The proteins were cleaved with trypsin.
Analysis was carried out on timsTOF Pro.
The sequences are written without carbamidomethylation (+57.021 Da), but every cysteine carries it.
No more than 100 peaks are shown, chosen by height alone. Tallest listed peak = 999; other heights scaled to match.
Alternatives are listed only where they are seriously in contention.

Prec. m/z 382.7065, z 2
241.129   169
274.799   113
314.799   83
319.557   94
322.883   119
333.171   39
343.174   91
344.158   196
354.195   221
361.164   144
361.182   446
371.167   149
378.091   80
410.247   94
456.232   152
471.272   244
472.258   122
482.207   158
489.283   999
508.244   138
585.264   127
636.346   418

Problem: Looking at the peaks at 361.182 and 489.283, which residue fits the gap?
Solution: Observed 128.101, residue mass 128.095, matched to lysine (K).

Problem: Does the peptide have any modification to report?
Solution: No reportable modification.

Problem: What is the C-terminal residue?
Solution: Arginine, symbol R.

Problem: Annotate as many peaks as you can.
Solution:
343.174	y3-H2O+
344.158	y3-NH3+
354.195	y6++
361.182	y3+
471.272	y4-H2O+
472.258	y4-NH3+
489.283	y4+
636.346	y5+

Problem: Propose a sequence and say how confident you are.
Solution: GAFKGER (firm, 99%)

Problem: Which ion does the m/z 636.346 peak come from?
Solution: The annotation at m/z 636.346 is y5+, which stands for the last 5 residues (FKGER), charge 1+.

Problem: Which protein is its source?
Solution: D-cysteine desulfhydrase (CCNA_02112, A0A0H3CB47), residues 303 to 309.

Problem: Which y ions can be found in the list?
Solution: y3, y4, y5 and y6.